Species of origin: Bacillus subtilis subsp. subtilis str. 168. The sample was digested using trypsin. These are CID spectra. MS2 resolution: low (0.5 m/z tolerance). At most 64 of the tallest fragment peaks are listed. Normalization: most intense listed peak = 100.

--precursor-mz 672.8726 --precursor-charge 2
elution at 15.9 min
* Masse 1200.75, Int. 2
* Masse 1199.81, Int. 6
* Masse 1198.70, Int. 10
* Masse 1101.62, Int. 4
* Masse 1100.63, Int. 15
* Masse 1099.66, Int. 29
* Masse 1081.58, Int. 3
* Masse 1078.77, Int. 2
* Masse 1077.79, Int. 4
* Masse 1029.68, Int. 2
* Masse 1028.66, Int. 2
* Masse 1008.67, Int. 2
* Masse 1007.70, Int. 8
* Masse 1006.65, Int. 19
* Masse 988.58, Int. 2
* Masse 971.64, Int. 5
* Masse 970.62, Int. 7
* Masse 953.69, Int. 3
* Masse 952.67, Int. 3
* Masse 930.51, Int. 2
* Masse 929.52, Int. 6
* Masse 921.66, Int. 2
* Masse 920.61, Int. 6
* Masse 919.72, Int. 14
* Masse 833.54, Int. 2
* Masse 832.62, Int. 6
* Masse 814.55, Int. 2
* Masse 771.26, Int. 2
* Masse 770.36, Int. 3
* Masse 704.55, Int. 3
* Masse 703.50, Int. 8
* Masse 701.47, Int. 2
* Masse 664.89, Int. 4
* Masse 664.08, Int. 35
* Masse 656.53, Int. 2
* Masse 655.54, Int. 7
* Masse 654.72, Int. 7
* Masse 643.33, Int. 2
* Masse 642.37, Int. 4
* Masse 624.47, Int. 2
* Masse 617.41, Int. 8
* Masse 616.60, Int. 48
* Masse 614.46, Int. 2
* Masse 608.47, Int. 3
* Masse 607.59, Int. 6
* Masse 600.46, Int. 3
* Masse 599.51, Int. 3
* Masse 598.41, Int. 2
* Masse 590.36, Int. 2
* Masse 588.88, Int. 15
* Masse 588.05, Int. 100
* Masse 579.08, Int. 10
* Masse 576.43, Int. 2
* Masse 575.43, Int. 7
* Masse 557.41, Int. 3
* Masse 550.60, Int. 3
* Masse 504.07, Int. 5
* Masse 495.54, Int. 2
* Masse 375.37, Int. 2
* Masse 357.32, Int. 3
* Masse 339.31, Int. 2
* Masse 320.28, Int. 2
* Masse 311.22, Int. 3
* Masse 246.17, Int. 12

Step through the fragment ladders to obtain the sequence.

The uncharged mass of the precursor at m/z 672.8726 (2+) is 1343.731 Da.

y-ion series, C-terminus onward, starting at 19.018 (water plus a proton):
y2 246.17: +227.15 = maybe A + R, or K/Q + V, or L/I + N; order not shown
y3 375.37: +129.20 = E
y5 575.43: +200.06 = maybe A + E, or L/I + S, or T + V; order not shown
y6 703.50: +128.07 = K/Q
y7 832.62: +129.12 = E
y8 919.72: +87.10 = S
y9 1006.65: +86.93 = S
y10 1077.79: +71.14 = A
From the last y ion to the intact peptide (MH+): 266.95 = residues not identified by this step

From a start of one proton (1.007), the b ions read from the N-terminal end:
b(n) 339.31: +338.30 = residues not identified by this step
b(n) 642.37: +303.06 = maybe F + R, or M(+15.99) + R; order not shown
b(n) 770.36: +127.99 = K/Q
b(n) 970.62: +200.26 = maybe A + E, or L/I + S, or T + V; order not shown
b(n) 1099.66: +129.04 = E
b(n) 1198.70: +99.04 = V
Interval from the last b ion to the full peptide (MH+ less H2O): 128.03 = K/Q

What the steps support is (266.95 Da)ASSE(K/Q)(200.26 Da)EV(K/Q); they leave the rest open.

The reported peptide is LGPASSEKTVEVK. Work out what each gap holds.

- LGP: calculated 267.158, observed 266.95
- TV: calculated 200.116, observed 200.26
The whole peptide comes to 1343.730 Da, against 1343.731 measured.

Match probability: 99%
Assigned peaks:
* 246.17 = y2
* 375.37 = y3
* 575.43 = y5
* 703.50 = y6
* 832.62 = y7
* 919.72 = y8
* 1006.65 = y9
* 1077.79 = y10
* 588.05 = y11 2+
* 616.60 = y12 2+
* 339.31 = b4
* 642.37 = b7
* 770.36 = b8
* 970.62 = b10
* 1099.66 = b11
* 1198.70 = b12
* 357.32 = y3-H2O
* 557.41 = y5-H2O
* 814.55 = y7-H2O
* 988.58 = y9-H2O
* 579.08 = y11-H2O 2+
* 624.47 = b7-H2O
* 952.67 = b10-H2O
* 1081.58 = b11-H2O
* 311.22 = a4
* 664.08 = p-H2O 2+
* 576.43 = y5 isotope
* 643.33 = b7 isotope
* 704.55 = y6 isotope
* 771.26 = b8 isotope
* 833.54 = y7 isotope
* 920.61 = y8 isotope
* 971.64 = b10 isotope
* 1007.70 = y9 isotope
* 1078.77 = y10 isotope
* 1100.63 = b11 isotope
* 1199.81 = b12 isotope